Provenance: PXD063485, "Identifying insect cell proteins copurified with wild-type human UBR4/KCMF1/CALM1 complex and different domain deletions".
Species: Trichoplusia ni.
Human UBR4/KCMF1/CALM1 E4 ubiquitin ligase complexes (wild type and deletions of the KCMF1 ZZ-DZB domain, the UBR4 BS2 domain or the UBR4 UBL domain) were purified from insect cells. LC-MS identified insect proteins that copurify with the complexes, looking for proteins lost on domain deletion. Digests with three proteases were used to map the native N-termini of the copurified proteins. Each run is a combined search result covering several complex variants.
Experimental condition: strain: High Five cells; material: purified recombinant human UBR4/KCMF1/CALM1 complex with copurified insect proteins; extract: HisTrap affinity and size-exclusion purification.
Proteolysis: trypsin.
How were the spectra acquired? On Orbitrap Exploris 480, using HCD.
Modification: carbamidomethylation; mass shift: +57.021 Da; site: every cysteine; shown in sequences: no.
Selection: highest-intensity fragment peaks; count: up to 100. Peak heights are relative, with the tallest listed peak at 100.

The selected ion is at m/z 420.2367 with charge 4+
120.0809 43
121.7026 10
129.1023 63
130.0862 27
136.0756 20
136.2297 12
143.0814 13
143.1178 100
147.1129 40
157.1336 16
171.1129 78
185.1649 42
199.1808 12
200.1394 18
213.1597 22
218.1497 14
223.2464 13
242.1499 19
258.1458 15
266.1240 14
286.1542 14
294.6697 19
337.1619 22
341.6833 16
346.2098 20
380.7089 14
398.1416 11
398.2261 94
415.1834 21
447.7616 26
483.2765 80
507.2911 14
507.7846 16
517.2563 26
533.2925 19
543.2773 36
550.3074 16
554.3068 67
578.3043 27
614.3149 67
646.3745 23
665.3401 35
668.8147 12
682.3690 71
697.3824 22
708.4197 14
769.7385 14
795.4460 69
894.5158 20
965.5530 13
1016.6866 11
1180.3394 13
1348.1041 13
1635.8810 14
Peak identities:
147.1129,y(1) +K
218.1497,y(2) +A
346.2098,y(3) +Q
554.3068,y(5) +AH
682.3690,y(6) +Q
341.6833,y(6)^2
795.4460,y(7) +L
398.2261,y(7)^2
894.5158,y(8) +V
447.7616,y(8)^2
965.5530,y(9) +A
200.1394,b(2) +AK
543.2773,b(5) +VDE
614.3149,b(6) +A
129.1023,y(1)-H2O
130.0862,y(1)-NH3
665.3401,y(6)-NH3
143.1178,internal AV-CO
171.1129,internal AV
185.1649,internal VL-CO
213.1597,internal VL
242.1499,internal LQ
266.1240,internal HQ
337.1619,internal QAH
415.1834,internal VDEA
Suggested sequence: AKVDEAVAVLQAHQAK
Est. probability: 99%
Other contenders: none close
Mods: none | Error: -1.9 ppm | Intensity explained: 65% | Cleavages seen: 11 of 15 | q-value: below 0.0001 | Organism: Trichoplusia ni | Residues whose order the peaks leave open: A1-K2, V3-E5, A12-H13